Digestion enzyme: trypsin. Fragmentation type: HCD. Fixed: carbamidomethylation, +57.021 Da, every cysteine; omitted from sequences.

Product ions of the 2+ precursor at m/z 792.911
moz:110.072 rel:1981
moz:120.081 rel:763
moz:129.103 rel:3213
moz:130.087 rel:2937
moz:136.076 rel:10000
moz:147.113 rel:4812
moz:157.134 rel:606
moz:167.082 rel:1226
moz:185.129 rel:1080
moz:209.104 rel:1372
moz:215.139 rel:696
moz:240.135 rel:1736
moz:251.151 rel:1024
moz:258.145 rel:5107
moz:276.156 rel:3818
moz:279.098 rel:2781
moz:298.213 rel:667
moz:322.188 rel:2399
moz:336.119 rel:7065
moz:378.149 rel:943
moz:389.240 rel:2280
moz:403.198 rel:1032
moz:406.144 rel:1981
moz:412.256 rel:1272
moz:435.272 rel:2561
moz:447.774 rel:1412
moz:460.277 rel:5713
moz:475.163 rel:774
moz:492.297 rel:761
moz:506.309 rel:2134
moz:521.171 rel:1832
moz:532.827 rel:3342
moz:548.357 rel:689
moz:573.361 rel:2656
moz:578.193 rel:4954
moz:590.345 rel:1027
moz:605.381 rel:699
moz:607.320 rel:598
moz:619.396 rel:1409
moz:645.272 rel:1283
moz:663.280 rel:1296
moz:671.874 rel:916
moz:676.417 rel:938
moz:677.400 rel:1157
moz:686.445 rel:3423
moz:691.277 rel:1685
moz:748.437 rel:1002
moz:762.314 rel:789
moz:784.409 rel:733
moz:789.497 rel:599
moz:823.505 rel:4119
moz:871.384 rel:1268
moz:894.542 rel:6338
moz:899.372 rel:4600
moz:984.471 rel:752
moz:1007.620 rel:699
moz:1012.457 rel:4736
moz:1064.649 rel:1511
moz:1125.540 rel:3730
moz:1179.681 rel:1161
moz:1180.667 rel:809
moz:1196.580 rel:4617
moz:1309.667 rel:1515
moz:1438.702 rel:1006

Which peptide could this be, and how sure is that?
[-17.0265]-QMYDGIAHLIALEK, probability 0.99

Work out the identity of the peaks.
110.07,immonium H
129.10,y1-H2O
130.09,y1-NH3
136.08,immonium Y
147.11,y1
157.13,internal IA-CO
185.13,internal IA
209.10,internal AH
251.15,internal HL
258.15,y2-H2O
276.16,y2
279.10,internal YD
298.21,internal LIA
322.19,internal IAH
336.12,internal YDG
378.15,a3
389.24,y3
406.14,b3
412.26,y7 2+
435.27,internal IAHL
447.77,y8 2+
460.28,y4
521.17,b4
532.83,y10 2+
573.36,y5
578.19,b5
590.35,y11 2+
663.28,a6
671.87,y12 2+
686.45,y6
691.28,b6
762.31,b7
823.51,y7
871.38,a8
894.54,y8
899.37,b8
1007.62,y9
1012.46,b9
1064.65,y10
1125.54,b10
1179.68,y11
1196.58,b11
1309.67,b12
1438.70,b13